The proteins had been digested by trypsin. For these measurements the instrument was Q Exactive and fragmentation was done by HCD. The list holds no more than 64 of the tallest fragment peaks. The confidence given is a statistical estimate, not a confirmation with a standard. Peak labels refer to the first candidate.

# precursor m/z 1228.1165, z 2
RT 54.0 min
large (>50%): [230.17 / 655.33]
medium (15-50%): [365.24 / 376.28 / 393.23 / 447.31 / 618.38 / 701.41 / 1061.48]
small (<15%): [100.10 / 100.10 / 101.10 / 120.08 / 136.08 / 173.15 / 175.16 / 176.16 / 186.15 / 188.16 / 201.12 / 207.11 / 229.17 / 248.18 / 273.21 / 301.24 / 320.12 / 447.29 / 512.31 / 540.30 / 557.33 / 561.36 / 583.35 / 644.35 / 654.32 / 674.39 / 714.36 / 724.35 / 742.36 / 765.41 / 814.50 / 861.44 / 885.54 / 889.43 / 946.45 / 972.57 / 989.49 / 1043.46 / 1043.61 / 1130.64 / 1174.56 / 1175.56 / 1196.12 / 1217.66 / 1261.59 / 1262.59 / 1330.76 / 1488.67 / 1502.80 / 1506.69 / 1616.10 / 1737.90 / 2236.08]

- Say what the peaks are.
  376.28 [y1 +K(+229.16)], 447.31 [y2 +A], 561.36 [y3 +N], 618.38 [y4 +G], 765.41 [y5 +M(+15.99)], 393.23 [b1 +(+229.16)-Y], 540.30 [b2 +F], 655.33 [b3 +D], 742.36 [b4 +S], 889.43 [b5 +F], 946.45 [b6 +G], 1061.48 [b7 +D], 1174.56 [b8 +L], 1261.59 [b9 +S], 1506.69 [b12 +SAS], 701.41 [y5-CH4SO], 814.50 [y6-CH4SO], 885.54 [y7-CH4SO], 972.57 [y8-CH4SO], 1043.61 [y9-CH4SO], 1130.64 [y10-CH4SO], 1217.66 [y11-CH4SO], 1330.76 [y12-CH4SO], 1502.80 [y14-CH4SO], 724.35 [b4-H2O], 1043.46 [b7-H2O], 365.24 [a1], 512.31 [a2], 714.36 [a4], 861.44 [a5], 1196.12 [prec-CH4SO++], 201.12 [int(LS)], 320.12 [int(FGD)], 120.08 [immonium F], 136.08 [immonium Y], 230.17 [intact tag], 1175.56 [b8 M+1], 1262.59 [b9 M+1]

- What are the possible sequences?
  (+229.16)-YFDSFGDLSSASAIM(+15.99)GNAK(+229.16)
Posterior probability: 99%
Other possibilities: nothing close